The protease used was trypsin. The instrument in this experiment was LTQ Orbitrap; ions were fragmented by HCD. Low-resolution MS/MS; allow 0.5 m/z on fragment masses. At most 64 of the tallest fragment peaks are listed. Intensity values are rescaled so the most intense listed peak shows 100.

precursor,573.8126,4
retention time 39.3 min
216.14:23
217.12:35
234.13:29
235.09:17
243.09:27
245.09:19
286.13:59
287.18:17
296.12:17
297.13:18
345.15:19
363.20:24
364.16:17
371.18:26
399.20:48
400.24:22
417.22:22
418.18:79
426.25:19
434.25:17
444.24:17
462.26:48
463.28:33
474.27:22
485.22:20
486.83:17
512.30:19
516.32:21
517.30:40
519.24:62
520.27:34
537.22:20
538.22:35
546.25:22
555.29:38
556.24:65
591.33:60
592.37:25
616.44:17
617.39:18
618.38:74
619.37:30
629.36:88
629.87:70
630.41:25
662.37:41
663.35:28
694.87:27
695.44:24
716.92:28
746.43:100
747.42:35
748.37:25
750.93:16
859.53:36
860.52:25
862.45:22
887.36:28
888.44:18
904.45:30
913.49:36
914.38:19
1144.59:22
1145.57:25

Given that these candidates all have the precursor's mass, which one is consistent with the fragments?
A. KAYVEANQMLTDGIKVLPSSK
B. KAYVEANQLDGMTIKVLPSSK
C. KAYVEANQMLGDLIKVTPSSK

The peptide is KAYVEANQMLGDLIKVTPSSK (C). Matching the b and y ions to the spectrum gives 14 for A, 14 for B and 20 for C.

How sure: confident
Peaks accounted for: 216.14 is y2-H2O; 217.12 is y2-NH3; 234.13 is y2; 296.12 is b5^2; 345.15 is b3-H2O; 363.20 is b3; 418.18 is y4; 434.25 is a4; 444.24 is b4-H2O; 462.26 is b4; 486.83 is y9^2; 519.24 is y5; 591.33 is b5; 592.37 is b5 iso1; 618.38 is y6; 619.37 is y6 iso1; 629.36 is y12^2; 662.37 is b6; 694.87 is y13^2; 746.43 is y7; 747.42 is y7 iso1; 859.53 is y8; 860.52 is y8 iso1; 887.36 is b16^2 or b8-NH3; 904.45 is b8; 1144.59 is y11